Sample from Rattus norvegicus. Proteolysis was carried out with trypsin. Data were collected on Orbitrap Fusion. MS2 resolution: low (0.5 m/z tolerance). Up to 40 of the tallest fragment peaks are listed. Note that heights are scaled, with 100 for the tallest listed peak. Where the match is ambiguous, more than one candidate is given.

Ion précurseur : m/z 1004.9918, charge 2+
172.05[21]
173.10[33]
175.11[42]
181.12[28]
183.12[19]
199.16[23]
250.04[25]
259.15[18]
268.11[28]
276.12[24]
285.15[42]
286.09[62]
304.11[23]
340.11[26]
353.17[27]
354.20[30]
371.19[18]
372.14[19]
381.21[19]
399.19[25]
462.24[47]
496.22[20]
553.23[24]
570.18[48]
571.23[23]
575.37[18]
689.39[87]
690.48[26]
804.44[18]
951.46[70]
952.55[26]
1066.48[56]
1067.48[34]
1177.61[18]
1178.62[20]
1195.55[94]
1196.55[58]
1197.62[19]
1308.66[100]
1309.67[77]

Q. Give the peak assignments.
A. 175.11 y1, 462.24 y4, 575.37 y5, 689.39 y6, 804.44 y7, 951.46 y8, 1066.48 y9, 1195.55 y10, 1308.66 y11, 304.11 b3, 259.15 y2-NH3, 199.16 b2-H2O, 286.09 b3-H2O, 399.19 b4-H2O, 570.18 b6-H2O, 276.12 y2 or a3, 1177.61 y10-H2O or a11, 690.48 y6 isotope, 952.55 y8 isotope, 1067.48 y9 isotope, 1196.55 y10 isotope, 1309.67 y11 isotope

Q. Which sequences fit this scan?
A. ESSINGLLEDFDNISVTR, 99%